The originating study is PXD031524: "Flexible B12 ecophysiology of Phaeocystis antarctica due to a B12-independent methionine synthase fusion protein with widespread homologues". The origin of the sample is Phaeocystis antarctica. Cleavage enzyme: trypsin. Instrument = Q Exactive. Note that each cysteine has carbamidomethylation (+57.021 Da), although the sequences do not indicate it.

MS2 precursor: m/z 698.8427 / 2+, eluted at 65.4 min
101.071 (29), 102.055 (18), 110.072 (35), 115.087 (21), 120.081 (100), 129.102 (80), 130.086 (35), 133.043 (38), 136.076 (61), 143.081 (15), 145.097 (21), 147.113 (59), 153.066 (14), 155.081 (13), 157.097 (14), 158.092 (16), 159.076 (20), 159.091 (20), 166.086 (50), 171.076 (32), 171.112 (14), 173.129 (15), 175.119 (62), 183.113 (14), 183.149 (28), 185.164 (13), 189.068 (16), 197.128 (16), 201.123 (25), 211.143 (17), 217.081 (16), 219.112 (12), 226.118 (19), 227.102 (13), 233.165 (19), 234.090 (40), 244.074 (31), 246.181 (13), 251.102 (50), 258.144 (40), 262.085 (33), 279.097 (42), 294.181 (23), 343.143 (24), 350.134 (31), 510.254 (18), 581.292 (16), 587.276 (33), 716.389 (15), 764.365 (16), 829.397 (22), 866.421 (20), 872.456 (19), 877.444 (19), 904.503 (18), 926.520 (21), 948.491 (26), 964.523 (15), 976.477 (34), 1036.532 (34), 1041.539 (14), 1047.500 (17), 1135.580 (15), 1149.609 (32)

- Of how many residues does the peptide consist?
  13 residues in total.

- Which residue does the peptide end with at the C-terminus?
  K, lysine.

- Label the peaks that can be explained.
  102.055 = E immonium | 120.081 = F immonium | 129.102 = y1-H2O | 130.086 = y1-NH3 | 133.043 = a1 | 147.113 = y1 | 234.090 = a2 | 244.074 = b2-H2O | 258.144 = TVG internal | 262.085 = b2 | 294.181 = y2 | 343.143 = b3-H2O | 510.254 = y4 | 581.292 = y5 | 866.421 = y8 | 1036.532 = y10 | 1135.580 = y11

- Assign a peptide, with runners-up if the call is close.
  CTVGLDVAASEFK
Match confidence: 99%

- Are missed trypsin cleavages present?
  Count: 0.

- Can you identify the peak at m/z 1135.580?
  The m/z 1135.580 peak is y11, meaning the last 11 residues (VGLDVAASEFK), charge 1+.